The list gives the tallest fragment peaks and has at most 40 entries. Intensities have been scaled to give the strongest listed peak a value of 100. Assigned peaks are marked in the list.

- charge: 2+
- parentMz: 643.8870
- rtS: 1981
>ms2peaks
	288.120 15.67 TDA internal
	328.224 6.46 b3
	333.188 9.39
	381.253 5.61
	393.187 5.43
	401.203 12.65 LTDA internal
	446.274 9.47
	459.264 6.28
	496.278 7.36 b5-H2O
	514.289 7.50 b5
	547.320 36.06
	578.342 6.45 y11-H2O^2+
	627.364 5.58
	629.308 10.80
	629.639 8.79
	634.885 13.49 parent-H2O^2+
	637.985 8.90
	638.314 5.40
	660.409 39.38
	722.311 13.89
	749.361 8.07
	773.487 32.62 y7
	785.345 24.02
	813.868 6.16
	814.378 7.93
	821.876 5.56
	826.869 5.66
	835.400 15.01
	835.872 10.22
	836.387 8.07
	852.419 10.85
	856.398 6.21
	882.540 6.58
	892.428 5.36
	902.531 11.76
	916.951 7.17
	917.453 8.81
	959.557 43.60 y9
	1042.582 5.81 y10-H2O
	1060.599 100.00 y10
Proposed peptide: LLTDATNGKLLK
Match confidence: 0.45
Close rivals: another sequence or form 0.55
Precursor neutral mass: 1285.759 Da

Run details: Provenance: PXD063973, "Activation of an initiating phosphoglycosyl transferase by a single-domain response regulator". Species sampled: Myxococcus xanthus DK 1622. Conditions of this sample: strain: DK1622 background; material: cells. The enzyme used for digestion was trypsin. Acquisition details: instrument Orbitrap Exploris 480, fragmentation HCD.